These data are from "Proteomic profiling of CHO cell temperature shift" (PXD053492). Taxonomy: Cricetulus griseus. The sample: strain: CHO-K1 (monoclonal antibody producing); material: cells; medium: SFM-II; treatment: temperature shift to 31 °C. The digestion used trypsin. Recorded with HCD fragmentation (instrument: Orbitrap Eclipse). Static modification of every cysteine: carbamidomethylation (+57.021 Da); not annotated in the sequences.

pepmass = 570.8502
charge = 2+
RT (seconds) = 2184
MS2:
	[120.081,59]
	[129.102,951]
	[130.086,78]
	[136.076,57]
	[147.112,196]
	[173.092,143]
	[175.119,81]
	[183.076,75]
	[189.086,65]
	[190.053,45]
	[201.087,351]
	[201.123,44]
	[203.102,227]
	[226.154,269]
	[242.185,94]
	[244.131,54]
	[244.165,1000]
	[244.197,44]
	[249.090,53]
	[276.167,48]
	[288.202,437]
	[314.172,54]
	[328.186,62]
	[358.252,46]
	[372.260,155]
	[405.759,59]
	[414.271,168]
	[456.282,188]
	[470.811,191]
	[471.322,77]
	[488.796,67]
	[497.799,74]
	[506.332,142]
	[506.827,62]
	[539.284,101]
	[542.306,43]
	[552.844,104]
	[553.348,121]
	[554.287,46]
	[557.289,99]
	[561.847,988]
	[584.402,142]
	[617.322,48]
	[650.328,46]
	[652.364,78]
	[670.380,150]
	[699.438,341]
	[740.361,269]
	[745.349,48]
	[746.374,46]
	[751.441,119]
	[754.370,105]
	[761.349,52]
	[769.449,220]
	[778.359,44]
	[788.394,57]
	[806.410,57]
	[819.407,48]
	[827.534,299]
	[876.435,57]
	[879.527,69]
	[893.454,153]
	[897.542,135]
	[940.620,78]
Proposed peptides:
1. EAIKDLVKPK (50%)
2. EAIKDIVKPK (50%)
The I/L forms fit the peaks equally well.
Assignments for the leading candidate:
- 129.102: y1-H2O
- 130.086: y1-NH3
- 147.112: y1
- 173.092: a2
- 183.076: b2-H2O
- 201.087: b2
- 226.154: y2-H2O
- 242.185: internal-IK
- 244.131: internal-KD
- 244.165: y2
- 314.172: b3
- 328.186: internal-DLV
- 372.260: y3
- 405.759: y7-NH3 2+
- 414.271: y7 2+
- 456.282: internal-KDLV
- 470.811: y8 2+
- 471.322: y4
- 488.796: b9-H2O 2+
- 497.799: b9 2+
- 506.332: y9 2+
- 539.284: b5-H2O
- 557.289: b5
- 561.847: parent-H2O 2+
- 584.402: y5
- 652.364: b6-H2O
- 670.380: b6
- 699.438: y6
- 751.441: b7-H2O
- 769.449: b7
- 827.534: y7
- 879.527: b8-H2O
- 897.542: b8
- 940.620: y8